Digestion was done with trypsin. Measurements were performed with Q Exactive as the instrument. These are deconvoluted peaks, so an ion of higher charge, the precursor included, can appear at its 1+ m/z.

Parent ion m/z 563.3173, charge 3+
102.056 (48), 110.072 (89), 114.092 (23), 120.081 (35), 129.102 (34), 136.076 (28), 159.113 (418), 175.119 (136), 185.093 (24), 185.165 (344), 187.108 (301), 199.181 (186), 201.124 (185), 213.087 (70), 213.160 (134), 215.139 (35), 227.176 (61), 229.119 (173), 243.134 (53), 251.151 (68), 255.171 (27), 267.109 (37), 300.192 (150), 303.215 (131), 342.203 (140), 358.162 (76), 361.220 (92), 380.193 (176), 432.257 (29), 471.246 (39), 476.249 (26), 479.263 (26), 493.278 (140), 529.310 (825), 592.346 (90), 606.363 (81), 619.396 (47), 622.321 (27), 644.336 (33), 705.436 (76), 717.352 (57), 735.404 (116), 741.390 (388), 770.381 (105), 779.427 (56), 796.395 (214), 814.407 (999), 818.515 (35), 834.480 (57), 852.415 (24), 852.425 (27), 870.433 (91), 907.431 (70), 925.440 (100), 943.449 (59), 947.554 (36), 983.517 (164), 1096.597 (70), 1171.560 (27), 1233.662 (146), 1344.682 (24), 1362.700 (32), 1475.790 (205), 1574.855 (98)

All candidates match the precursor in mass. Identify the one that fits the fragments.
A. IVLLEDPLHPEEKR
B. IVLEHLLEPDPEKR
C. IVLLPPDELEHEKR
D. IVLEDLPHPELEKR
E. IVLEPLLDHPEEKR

B, sequence IVLEHLLEPDPEKR. Count the b and y ions that match: 7 for A, 18 for B, 7 for C, 8 for D and 8 for E.

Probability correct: 99%
Fragment annotation: 529.31 [y4], 741.39 [y6], 185.17 [a2], 1475.79 [y12], 199.18 [int LL-CO], 380.19 [int LEH], 983.52 [y8], 1233.66 [y10], 342.20 [int VLE], 493.28 [int LEHL], 175.12 [y1], 213.16 [b2], 303.22 [y2], 1574.86 [y13], 870.43 [y7], 592.35 [b5], 110.07 [imm(H)], 705.44 [b6], 1096.60 [y9], 213.09 [int PD], 251.15 [int HL], 227.18 [int LL], 243.13 [int LE], 102.06 [imm(E)], 267.11 [int EH], 947.55 [b8], 818.52 [b7], 215.14 [int LE-CO], 644.34 [y5], 1362.70 [y11], 432.26 [y3], 852.43 [y7-H2O], 479.26 [int VLEH], 185.09 [int PD-CO], 1344.68 [y11-H2O]